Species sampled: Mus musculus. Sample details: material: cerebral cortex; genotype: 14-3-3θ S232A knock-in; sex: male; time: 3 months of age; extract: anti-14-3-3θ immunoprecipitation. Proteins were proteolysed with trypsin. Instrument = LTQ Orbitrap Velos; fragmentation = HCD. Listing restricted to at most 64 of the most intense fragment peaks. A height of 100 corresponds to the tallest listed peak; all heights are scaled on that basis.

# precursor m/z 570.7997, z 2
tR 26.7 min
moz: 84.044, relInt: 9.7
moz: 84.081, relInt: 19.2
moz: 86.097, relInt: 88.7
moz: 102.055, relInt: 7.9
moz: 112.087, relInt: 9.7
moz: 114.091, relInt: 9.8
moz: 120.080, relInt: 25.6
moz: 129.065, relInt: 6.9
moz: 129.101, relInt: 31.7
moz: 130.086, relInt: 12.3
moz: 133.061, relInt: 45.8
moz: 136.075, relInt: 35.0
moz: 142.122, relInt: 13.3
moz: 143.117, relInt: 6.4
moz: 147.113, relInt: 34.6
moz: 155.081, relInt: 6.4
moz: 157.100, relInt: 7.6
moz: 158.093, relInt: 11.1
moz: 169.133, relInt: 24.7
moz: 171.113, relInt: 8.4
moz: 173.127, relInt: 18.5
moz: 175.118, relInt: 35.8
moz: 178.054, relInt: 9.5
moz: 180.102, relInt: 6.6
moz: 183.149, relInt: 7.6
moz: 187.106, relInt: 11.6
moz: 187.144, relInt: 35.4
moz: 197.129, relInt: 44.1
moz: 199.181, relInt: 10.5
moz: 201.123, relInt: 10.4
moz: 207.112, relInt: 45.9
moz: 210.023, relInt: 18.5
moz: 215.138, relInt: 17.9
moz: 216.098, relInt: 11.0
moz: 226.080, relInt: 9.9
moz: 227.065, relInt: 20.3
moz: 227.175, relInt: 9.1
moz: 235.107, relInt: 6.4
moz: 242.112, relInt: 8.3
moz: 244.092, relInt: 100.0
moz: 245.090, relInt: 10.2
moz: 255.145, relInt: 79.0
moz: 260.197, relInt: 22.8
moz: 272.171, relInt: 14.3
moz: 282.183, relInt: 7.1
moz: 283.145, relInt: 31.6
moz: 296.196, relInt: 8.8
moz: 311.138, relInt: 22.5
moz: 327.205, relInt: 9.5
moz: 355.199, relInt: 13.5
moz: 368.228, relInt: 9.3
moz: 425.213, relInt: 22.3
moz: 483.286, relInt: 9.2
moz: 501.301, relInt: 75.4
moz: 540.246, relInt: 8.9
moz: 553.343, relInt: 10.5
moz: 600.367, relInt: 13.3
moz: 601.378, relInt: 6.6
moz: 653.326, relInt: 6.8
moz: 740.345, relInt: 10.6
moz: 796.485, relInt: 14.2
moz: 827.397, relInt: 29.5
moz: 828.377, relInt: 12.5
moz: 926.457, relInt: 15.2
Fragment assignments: y1 = 175.118; y3 = 425.213; y4 = 540.246; y5 = 653.326; y6 = 740.345; y7 = 827.397; y8 = 926.457; b2 = 215.138; y1-NH3 = 158.093; b2-H2O = 197.129; b3-H2O = 296.196; a2 = 187.144; L/I immonium = 86.097; R-NH3 immonium = 112.087; Y immonium = 136.075
Interpretation: LTVSSLDYSR
Certainty: 99%
PTMs: none | Formula: C49H81N13O18 | Calculated mass: 1139.5823 Da | Mass error: +2.3 ppm | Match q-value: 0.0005 | Species: Mus musculus | Stretches of unproven order: L1-T2, Y8-S9